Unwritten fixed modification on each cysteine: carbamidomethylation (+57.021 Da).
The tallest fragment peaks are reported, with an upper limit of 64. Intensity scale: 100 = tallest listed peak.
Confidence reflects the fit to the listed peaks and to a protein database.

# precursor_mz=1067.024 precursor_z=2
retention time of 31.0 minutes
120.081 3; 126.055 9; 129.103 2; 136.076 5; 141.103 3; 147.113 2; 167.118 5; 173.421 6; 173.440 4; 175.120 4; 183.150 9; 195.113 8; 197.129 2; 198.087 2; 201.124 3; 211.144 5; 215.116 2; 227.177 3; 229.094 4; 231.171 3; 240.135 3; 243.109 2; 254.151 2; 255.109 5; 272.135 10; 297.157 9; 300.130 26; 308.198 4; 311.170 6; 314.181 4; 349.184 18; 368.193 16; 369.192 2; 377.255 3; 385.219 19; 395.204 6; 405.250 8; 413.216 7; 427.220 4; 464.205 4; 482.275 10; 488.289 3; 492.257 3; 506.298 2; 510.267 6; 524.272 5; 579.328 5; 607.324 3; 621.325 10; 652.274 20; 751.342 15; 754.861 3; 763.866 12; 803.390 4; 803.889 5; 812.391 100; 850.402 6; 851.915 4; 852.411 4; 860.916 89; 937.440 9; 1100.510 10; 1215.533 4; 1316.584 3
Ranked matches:
  LGGGGAPPPLTDYSVVGMDSSR: very strong
PTMs: none; Molecular formula: C91H145N25O32S; Monoisotopic mass: 2132.0208 Da; Intensity explained: 76%; Order not shown by the fragments: L1-A6, P9-L10, G17-D19
Assignments:
812.391 y15++
860.916 y16++
652.274 y6+
385.219 a6+
349.184 y3+
751.342 y7+
763.866 y14++
482.275 a7+
621.325 internal PPPLTD
1100.510 y10+
183.150 internal PL-CO
937.440 y9+
405.250 internal PPPL
195.113 internal PP
413.216 b6+
395.204 b6-H2O+
850.402 y8+
510.267 b7+
579.328 a8+
211.144 internal PL
524.272 internal PPLTD
803.889 y15-H2O++ 13C
167.118 internal PP-CO
136.076 immonium Y
229.094 internal GGGG
175.120 y1+
852.411 y16-NH3++
803.390 y15-H2O++
851.915 y16-H2O++
308.198 internal PPL
427.220 internal PLTD
1215.533 y11+
607.324 b8+
754.861 y14-H2O++
1316.584 y12+
492.257 b7-H2O+
506.298 internal PPPLT
243.109 internal GGGA

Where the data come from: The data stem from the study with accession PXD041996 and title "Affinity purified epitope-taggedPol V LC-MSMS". Organism(s): Arabidopsis thaliana. Conditions of this sample: strain: T87 cell line; material: cultured cells; genotype: stably expressing 3xFLAG-10xHis-NRPE1 and GFP; extract: anti-FLAG affinity purified Pol V complex; medium: JPL3 medium. The proteins underwent trypsin digestion. Fragment spectra were generated by HCD and measured on Q Exactive.